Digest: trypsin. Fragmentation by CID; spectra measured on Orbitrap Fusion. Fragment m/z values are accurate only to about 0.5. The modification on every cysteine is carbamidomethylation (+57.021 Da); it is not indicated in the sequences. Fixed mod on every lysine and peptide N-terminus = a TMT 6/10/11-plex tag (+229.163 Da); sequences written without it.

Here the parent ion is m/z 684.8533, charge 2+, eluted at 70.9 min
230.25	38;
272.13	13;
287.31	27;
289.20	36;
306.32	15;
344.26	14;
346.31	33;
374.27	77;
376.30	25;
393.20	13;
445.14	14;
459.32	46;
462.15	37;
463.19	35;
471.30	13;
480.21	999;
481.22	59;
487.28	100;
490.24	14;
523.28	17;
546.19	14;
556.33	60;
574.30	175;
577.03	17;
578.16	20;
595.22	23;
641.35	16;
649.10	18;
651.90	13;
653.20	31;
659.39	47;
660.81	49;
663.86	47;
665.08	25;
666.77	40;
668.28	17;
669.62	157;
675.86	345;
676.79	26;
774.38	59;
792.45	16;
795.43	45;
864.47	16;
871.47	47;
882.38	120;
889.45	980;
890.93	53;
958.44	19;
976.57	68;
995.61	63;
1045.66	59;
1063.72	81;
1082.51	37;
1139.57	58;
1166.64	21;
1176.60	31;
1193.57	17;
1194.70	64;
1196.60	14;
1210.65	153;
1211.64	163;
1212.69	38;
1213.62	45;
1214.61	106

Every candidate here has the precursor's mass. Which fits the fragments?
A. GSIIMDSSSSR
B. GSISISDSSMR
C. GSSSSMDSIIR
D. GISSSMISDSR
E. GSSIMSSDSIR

The answer is B. Ion types: b and y; matched: 8 for A, 17 for B, 5 for C, 10 for D and 12 for E.

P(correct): 99%
Matched peaks:
y3	393.20
y4	480.21
y5	595.22
y7	795.43
y8	882.38
y9	995.61
y10	1082.51
b1	287.31
b2	374.27
b3	487.28
b4	574.30
b6	774.38
b7	889.45
b8	976.57
b9	1063.72
b10	1194.70
y3-NH3	376.30
y4-H2O	462.15
y5-NH3	578.16
b4-H2O	556.33
b5-H2O	669.62
b7-H2O	871.47
b9-H2O	1045.66
b10-H2O	1176.60
a2	346.31
a3	459.32
a5	659.39
a10	1166.64
precursor-H2O 2+	675.86
y4 13C	481.22